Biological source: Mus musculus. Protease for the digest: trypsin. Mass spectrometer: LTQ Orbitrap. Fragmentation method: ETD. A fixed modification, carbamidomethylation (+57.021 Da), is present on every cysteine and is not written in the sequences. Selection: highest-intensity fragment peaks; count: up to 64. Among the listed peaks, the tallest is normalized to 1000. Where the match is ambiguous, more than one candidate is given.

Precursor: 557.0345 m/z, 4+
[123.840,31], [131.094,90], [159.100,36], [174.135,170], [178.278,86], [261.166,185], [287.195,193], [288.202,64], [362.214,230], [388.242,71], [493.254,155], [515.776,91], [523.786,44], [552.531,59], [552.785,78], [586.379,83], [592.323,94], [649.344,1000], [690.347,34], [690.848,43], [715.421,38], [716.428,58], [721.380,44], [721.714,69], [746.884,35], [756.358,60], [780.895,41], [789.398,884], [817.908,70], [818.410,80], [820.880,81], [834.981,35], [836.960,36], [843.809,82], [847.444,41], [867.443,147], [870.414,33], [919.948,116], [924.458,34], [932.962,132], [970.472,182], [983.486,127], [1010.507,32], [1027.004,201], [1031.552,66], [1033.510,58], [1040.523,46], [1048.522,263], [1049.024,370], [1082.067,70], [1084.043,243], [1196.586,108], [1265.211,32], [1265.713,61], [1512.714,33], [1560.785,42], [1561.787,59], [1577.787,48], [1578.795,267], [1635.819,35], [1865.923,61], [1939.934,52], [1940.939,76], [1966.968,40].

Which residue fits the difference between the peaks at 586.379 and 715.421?
The interval measures 129.042 and matches glutamate (E), residue mass 129.043.

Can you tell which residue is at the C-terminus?
K (lysine).

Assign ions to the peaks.
z1: 131.094
z2: 287.195
z3: 388.242
z5: 586.379
z6: 715.421
z9 2+: 515.776
z11 2+: 690.347
z13: 1577.787
z13 2+: 789.398
z14 2+: 817.908
z15 2+: 867.443
z16 2+: 932.962
z17 2+: 983.486
z18 2+: 1027.004
c1: 174.135
c2: 261.166
c3: 362.214
c4: 493.254
c5: 592.323
c6: 649.344
c8: 847.444
c9: 1010.507
c10: 1196.586
c13 2+: 756.358
c14 2+: 820.880
c15 2+: 870.414
c16 2+: 919.948
c17: 1939.934
c17 2+: 970.472
c18 2+: 1048.522
z2+H: 288.202
z6+H: 716.428
z9+H: 1031.552
z13+H: 1578.795
z14+H: 1635.819
z16+H: 1865.923
z17+H: 1966.968
z11 2+ 13C: 690.848
z14 2+ 13C: 818.410
c18 2+ 13C: 1049.024
c17 13C: 1940.939

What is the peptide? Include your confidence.
RSTMVGTPYWM(+15.99)APEVVTRK, 0.99

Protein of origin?
Serine/threonine-protein kinase PAK 1 (Pak1, O88643), residues 421 to 439; it is shared, with other genes numbering 2.

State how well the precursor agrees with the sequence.
-2.0 ppm, based on a calculated m/z of 557.0356.

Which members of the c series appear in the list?
c1, c2, c3, c4, c5, c6, c8, c9, c10, c13, c14, c15, c16, c17 and c18.